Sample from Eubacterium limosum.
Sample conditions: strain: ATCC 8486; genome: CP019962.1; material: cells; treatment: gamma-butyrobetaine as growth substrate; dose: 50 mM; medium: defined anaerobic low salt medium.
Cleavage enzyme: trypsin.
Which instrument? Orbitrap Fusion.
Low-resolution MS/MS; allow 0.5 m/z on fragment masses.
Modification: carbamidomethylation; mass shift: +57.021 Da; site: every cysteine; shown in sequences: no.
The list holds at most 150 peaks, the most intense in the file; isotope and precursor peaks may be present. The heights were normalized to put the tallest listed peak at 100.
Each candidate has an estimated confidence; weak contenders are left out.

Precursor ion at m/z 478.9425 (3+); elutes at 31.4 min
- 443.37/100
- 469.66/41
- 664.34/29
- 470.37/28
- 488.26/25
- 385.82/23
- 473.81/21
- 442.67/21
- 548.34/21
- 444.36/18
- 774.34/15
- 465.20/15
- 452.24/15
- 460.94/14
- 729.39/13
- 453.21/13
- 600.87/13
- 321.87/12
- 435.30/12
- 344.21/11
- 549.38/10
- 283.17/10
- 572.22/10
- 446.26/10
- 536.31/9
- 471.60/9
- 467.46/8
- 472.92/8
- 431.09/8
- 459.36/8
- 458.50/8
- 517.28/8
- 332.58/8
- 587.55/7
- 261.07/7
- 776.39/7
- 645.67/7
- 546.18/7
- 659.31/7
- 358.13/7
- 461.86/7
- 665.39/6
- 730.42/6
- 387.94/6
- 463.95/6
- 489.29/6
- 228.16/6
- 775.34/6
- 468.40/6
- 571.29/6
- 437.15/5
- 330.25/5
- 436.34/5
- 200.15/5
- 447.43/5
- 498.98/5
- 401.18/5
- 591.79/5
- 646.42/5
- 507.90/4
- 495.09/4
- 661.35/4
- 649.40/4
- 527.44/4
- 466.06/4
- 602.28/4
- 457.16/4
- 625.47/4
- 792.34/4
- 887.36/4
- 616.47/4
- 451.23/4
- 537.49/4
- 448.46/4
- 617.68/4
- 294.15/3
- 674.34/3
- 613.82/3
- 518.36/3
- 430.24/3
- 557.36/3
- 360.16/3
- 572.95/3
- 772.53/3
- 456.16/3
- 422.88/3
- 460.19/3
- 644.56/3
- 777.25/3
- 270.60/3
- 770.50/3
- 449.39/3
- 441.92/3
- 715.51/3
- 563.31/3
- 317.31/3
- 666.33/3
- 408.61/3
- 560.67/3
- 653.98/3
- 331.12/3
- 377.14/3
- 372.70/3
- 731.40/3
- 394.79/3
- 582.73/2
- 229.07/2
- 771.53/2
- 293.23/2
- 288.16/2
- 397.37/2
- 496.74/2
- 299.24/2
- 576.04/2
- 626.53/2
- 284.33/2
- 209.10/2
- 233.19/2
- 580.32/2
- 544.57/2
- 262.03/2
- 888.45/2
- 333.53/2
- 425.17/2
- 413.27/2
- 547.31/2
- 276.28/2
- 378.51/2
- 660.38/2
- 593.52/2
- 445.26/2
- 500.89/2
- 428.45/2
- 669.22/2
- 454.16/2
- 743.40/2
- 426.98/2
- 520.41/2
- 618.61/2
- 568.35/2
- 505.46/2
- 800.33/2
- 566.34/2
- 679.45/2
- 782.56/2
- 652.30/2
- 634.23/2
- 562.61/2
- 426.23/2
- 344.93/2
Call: HALIILDIDHFK 90%
Theoretical neutral mass: 1433.8031 Da
Matched intensity: 9%
Bonds covered: 6 of 11
Residues whose order the peaks leave open: H1-A2, I8-D9, H10-K12
Ions assigned: [(209.10, "b2"), (431.09, "y3"), (435.30, "b4"), (472.92, "precursor-18^3"), (548.34, "b5"), (549.38, "b5 iso1"), (659.31, "y5"), (660.38, "y5 iso1"), (774.34, "y6"), (775.34, "y6 iso1")]